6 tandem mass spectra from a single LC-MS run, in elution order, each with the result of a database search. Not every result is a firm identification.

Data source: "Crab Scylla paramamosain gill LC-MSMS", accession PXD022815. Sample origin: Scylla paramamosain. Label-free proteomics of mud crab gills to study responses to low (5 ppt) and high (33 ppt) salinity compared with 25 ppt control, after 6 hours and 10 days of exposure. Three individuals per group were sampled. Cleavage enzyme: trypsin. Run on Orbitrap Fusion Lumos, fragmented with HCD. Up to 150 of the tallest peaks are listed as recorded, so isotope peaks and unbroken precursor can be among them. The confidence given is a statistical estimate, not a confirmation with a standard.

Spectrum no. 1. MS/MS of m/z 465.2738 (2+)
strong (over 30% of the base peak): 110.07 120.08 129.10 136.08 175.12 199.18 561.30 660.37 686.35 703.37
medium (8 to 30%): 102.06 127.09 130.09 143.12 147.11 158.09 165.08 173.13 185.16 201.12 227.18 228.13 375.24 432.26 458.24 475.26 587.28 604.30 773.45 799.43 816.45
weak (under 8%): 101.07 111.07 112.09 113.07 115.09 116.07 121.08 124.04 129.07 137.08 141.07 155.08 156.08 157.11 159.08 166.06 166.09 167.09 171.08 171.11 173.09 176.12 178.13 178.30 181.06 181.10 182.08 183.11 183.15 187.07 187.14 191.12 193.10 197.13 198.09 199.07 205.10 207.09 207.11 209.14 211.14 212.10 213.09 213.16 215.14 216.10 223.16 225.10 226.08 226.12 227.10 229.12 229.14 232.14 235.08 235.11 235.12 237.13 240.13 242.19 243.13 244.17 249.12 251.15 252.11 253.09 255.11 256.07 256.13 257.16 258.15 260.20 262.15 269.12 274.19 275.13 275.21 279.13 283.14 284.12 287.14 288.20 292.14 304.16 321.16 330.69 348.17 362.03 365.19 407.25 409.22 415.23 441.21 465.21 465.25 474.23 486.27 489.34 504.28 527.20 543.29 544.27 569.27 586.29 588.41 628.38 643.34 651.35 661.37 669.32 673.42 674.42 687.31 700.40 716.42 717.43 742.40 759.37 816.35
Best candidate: LLVEK(+43.01)ER
Assignment confidence: 80%
Other contenders: (+43.01)-LLVEKER (5%)
Too few site-determining ions to place the modification firmly.
Ion assignments for the first candidate: 199.18 is a(2); 175.12 is y(1); 686.35 is y(5)-NH3; 703.37 is y(5); 227.18 is b(2); 587.28 is y(4)-NH3; 604.30 is y(4); 158.09 is y(1)-NH3; 799.43 is y(6)-NH3; 102.06 is imm E; 458.24 is y(3)-NH3; 475.26 is y(3); 816.45 is y(6); 304.16 is y(2); 287.14 is y(2)-NH3; 112.09 is imm R-NH3; 157.11 is y(1)-H2O; 176.12 is y(1) 13C; 586.29 is y(4)-H2O

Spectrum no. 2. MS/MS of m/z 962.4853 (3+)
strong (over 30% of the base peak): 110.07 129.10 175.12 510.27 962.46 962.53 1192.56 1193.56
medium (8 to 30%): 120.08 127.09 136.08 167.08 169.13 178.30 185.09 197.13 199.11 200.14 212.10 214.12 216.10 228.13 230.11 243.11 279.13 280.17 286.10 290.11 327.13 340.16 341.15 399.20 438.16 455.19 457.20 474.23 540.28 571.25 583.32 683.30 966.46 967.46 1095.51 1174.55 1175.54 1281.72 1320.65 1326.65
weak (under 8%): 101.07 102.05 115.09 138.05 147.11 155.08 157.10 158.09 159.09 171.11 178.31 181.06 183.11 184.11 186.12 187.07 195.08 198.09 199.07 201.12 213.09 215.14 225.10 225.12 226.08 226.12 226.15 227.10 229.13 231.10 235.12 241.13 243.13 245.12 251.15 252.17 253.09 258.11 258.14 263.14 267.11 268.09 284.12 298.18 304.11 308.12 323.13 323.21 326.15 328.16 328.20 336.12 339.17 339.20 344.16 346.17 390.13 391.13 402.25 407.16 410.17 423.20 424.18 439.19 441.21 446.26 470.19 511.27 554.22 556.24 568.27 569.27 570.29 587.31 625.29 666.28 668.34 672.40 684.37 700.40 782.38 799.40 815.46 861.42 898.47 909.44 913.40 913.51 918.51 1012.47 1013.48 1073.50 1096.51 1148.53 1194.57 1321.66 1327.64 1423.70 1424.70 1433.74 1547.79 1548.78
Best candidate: VPNQTQNTELNVNLKPEGGNIDFTSR
Assignment confidence: 99%
Calculated monoisotopic mass: 2884.4315 Da | Explained intensity: 35%
Ion assignments: 1192.56 is y(11); 510.27 is y(4); 1193.56 is y(11) 13C; 175.12 is y(1); 966.46 is y(9); 340.16 is int PNQ; 120.08 is imm F; 1320.65 is y(12); 1095.51 is y(10); 197.13 is b(2); 540.28 is b(5); 341.15 is int PEGG; 1174.55 is y(11)-H2O; 169.13 is a(2); 967.46 is y(9) 13C; 455.19 is int PEGGN; 1012.47 is b(9); 158.09 is y(1)-NH3; 625.29 is y(5); 1547.79 is y(14); 511.27 is y(4) 13C; 1321.66 is y(12) 13C; 441.21 is int PNQT; 328.16 is int NVN; 1096.51 is y(10) 13C; 284.12 is int PEG; 568.27 is int PEGGNI; 245.12 is y(2)-NH3; 1548.78 is y(14) 13C; 102.05 is imm E; 326.15 is int NQT-H2O; 668.34 is b(6); 1194.57 is y(11) 13C2; 782.38 is b(7); 569.27 is int PNQTQ; 346.17 is y(3)-NH3; 101.07 is imm Q; 909.44 is y(8); 1013.48 is b(9) 13C; 344.16 is int NQT; 1433.74 is y(13)

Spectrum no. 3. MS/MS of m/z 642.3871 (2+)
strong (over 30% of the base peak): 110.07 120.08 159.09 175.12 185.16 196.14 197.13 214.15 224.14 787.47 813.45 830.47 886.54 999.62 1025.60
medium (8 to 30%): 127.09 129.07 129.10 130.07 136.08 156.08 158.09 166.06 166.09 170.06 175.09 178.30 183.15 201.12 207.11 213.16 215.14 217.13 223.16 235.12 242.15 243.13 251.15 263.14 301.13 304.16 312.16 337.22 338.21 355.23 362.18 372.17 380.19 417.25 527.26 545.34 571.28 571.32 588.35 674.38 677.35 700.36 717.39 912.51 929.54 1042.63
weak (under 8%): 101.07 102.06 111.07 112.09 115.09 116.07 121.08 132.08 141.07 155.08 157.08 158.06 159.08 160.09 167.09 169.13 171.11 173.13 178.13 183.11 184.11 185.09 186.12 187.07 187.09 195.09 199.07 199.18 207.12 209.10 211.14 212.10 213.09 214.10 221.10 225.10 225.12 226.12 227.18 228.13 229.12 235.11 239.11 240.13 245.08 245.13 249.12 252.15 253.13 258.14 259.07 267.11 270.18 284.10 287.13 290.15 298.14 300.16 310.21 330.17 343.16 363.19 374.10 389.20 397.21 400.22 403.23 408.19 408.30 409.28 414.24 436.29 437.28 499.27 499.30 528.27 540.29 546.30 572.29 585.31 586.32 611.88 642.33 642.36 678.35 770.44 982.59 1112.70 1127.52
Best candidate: QLLVIEK(+43.01)LER
Assignment confidence: 90%
Calculated monoisotopic mass: 1282.7609 Da | Explained intensity: 27% | Protein: Uncharacterized protein (O3P69_001534, A0AAW0UY49)
Ion assignments: 175.12 is y(1); 214.15 is a(2); 813.45 is y(6)-NH3; 830.47 is y(6); 1025.60 is y(8)-NH3; 224.14 is b(2)-H2O; 912.51 is y(7)-NH3; 242.15 is b(2); 355.23 is b(3); 338.21 is b(3)-NH3; 1042.63 is y(8); 929.54 is y(7); 700.36 is y(5)-NH3; 337.22 is b(3)-H2O; 717.39 is y(5); 417.25 is y(3); 571.32 is y(4)-NH3; 588.35 is y(4); 304.16 is y(2); 158.09 is y(1)-NH3; 101.07 is a(1); 225.12 is b(2)-NH3; 436.29 is b(4)-H2O; 437.28 is b(4)-NH3; 287.13 is y(2)-NH3; 400.22 is y(3)-NH3; 112.09 is imm R-NH3; 102.06 is imm E; 414.24 is int IEK(+43.01)

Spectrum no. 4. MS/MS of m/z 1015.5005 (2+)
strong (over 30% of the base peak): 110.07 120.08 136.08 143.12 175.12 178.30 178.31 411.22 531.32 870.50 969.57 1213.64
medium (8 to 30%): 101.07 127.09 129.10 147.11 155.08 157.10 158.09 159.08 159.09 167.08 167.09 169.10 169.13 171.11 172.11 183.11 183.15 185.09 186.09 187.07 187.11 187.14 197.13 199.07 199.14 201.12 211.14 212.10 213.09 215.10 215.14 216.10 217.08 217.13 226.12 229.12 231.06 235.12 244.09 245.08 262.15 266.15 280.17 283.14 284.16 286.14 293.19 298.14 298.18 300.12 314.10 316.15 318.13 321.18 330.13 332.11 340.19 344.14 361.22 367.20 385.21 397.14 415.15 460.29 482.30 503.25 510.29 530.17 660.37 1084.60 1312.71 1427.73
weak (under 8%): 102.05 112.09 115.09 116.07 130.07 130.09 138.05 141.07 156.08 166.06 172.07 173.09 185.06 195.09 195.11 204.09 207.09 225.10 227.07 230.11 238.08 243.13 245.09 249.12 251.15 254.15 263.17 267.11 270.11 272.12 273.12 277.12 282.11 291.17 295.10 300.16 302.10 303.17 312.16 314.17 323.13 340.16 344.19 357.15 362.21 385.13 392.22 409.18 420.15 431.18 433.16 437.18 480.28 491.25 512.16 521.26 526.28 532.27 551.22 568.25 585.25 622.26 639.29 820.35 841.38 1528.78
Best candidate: AVDDTTDVEDVPIDAVISR
Assignment confidence: 99%
Calculated monoisotopic mass: 2028.9851 Da | Explained intensity: 29%
Ion assignments: 870.50 is y(8); 969.57 is y(9); 175.12 is y(1); 1213.64 is y(11); 143.12 is a(2); 171.11 is b(2); 1084.60 is y(10); 332.11 is int DDT; 1312.71 is y(12); 314.10 is int DDT-H2O; 1427.73 is y(13); 158.09 is y(1)-NH3; 286.14 is b(3); 660.37 is y(6); 298.14 is int TDV-H2O; 262.15 is y(2); 300.12 is int DTT-H2O; 344.14 is int DVE; 330.13 is int VDD; 318.13 is int DTT; 316.15 is int TDV; 1528.78 is y(14); 312.16 is int DVP; 112.09 is imm R-NH3; 300.16 is int IDA; 102.05 is imm E; 433.16 is int DDTT; 431.18 is int VDDT; 585.25 is b(6)-H2O

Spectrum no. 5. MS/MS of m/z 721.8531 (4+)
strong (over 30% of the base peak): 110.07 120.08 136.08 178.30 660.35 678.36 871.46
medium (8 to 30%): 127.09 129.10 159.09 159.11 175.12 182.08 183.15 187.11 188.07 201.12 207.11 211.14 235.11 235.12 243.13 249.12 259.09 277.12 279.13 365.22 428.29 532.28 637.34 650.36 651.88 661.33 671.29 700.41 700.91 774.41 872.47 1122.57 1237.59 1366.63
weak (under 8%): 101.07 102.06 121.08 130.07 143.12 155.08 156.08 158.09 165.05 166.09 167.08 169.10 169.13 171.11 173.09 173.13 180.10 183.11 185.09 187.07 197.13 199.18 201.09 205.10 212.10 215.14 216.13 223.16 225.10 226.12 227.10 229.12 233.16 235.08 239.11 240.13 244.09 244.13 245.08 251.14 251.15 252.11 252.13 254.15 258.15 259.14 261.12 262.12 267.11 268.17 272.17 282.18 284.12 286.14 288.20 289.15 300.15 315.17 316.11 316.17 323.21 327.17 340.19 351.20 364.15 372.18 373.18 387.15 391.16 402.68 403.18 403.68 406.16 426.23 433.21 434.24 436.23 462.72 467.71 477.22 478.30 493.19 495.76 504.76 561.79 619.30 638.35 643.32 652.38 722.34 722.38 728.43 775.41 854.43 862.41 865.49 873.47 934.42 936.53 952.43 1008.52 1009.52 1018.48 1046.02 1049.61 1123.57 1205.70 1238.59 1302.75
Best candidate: VSFEELISKADEAVEN(+0.98)NHPLEVNSGR
Assignment confidence: 85%
Calculated monoisotopic mass: 2883.3886 Da | Explained intensity: 36%
Ion assignments: 871.46 is y(8); 120.08 is imm F; 110.07 is imm H; 872.47 is y(8) 13C; 175.12 is y(1); 661.33 is y(6); 1122.57 is y(10); 1366.63 is y(12); 774.41 is y(7); 1237.59 is y(11); 532.28 is y(5); 187.11 is b(2); 159.11 is a(2); 1008.52 is y(9); 316.11 is int ADE; 1123.57 is y(10) 13C; 433.21 is y(4); 406.16 is int FEE; 102.06 is imm E; 364.15 is int SFE; 158.09 is y(1)-NH3; 493.19 is int SFEE; 372.18 is int EEL; 316.17 is b(3)-H2O; 643.32 is y(6)-H2O; 504.76 is y(9)^2; 1238.59 is y(11) 13C; 854.43 is y(8)-NH3; 121.08 is imm F 13C; 619.30 is y(11)^2; 169.10 is b(2)-H2O; 561.79 is y(10)^2; 873.47 is y(8) 13C2; 1009.52 is y(9) 13C; 300.15 is int EAV; 387.15 is int ADEA; 495.76 is y(9)-H2O^2; 340.19 is int PLE; 775.41 is y(7) 13C; 436.23 is y(8)^2; 315.17 is int KAD

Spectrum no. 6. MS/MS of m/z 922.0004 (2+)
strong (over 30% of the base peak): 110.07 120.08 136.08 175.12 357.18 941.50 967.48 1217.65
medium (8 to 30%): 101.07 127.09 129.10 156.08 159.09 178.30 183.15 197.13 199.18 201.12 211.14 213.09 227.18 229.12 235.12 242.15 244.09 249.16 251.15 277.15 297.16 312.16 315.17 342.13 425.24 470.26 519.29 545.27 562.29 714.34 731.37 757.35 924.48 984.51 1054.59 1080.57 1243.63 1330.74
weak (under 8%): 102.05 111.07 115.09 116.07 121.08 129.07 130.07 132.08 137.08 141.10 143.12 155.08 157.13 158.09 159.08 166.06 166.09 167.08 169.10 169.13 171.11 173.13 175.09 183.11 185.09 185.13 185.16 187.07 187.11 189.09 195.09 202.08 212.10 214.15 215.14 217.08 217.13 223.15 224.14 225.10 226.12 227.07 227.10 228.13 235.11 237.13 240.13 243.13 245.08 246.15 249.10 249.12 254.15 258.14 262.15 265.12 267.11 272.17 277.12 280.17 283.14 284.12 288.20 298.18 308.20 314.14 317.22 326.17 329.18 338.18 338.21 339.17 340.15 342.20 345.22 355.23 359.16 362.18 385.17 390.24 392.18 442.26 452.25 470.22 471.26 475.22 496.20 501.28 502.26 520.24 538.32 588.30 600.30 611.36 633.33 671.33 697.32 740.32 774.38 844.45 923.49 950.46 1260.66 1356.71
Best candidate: unidentified